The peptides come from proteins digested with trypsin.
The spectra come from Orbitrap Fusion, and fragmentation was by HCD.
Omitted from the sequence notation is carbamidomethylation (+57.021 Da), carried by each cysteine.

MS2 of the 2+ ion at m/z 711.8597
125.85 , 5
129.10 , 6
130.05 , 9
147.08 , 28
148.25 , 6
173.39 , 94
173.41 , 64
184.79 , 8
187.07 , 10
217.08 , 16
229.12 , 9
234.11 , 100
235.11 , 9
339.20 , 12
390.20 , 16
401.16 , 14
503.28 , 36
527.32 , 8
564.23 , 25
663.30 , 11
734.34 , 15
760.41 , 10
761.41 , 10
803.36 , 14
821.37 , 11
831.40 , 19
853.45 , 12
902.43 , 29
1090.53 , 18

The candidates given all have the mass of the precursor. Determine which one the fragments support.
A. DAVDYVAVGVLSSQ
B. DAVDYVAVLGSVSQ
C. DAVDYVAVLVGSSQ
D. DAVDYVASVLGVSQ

D, peptide DAVDYVASVLGVSQ. Count of matched b and y ions: 8 for A, 9 for B, 8 for C and 12 for D.

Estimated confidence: 99%
Peak annotations:
mz,ion
147.08,y1
234.11,y2
390.20,y4
503.28,y5
760.41,y8
187.07,b2
401.16,b4
564.23,b5
663.30,b6
734.34,b7
821.37,b8
1090.53,b11
130.05,y1-NH3
217.08,y2-NH3
803.36,b8-H2O
902.43,b9-H2O